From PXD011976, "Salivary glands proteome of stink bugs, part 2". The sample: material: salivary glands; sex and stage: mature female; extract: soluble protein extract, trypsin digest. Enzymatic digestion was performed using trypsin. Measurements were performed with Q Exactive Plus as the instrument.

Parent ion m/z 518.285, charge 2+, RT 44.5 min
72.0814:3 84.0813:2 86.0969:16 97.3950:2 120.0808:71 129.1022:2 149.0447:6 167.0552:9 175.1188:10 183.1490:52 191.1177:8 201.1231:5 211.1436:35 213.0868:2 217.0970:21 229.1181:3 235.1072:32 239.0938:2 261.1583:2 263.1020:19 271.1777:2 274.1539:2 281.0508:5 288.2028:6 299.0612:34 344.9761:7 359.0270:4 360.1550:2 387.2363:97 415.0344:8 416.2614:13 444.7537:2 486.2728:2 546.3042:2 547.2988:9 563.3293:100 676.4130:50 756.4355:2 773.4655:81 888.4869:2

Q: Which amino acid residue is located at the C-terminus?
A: Arginine [R].

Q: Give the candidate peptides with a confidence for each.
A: FDPLFQLR
Match probability: 99%

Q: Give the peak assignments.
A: 563.3293 = y4, 387.2363 = y6 2+, 773.4655 = y6, 120.0808 = Imm-F, 183.1490 = int. PL-CO, 676.4130 = y5, 211.1436 = int. PL, 235.1072 = a2, 263.1020 = b2, 86.0969 = Imm-L/I, 416.2614 = y3, 175.1188 = y1, 288.2028 = y2, 888.4869 = y7, 213.0868 = int. DP, 546.3042 = y4-NH3, 444.7537 = y7 2+, 261.1583 = int. LF, 360.1550 = b3, 486.2728 = int. PLFQ, 756.4355 = y6-NH3, 271.1777 = y2-NH3

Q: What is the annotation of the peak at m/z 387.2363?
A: The peak at m/z 387.2363 comes from y6 2+, that is, the last 6 residues (PLFQLR), charge 2+.